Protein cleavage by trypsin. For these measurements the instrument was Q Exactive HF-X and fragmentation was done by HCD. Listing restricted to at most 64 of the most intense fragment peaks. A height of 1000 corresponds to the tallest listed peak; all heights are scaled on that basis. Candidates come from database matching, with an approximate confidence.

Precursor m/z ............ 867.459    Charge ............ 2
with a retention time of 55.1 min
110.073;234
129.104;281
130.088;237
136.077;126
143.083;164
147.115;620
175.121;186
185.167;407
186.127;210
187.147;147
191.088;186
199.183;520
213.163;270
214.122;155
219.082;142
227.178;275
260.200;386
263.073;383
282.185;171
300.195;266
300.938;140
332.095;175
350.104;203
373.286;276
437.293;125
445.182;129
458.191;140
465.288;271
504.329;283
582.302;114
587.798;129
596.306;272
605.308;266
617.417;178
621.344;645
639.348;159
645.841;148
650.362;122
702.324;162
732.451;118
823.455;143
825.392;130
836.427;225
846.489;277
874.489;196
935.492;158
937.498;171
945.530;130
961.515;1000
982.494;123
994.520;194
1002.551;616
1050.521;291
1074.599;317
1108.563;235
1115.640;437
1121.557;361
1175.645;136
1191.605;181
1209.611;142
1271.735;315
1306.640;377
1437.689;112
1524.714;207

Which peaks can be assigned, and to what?
129.104 -> y1-H2O, 130.088 -> y1-NH3, 147.115 -> y1, 260.200 -> y2, 263.073 -> b2, 332.095 -> b3-H2O, 350.104 -> b3, 373.286 -> y3, 445.182 -> b4-H2O, 874.489 -> y9, 945.530 -> y10, 1002.551 -> y11, 1115.640 -> y12, 1271.735 -> y14

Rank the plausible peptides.
M(ox)DSIGVIGAGQMGGALLK
Est. probability: 99%

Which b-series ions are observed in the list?
b2 and b3.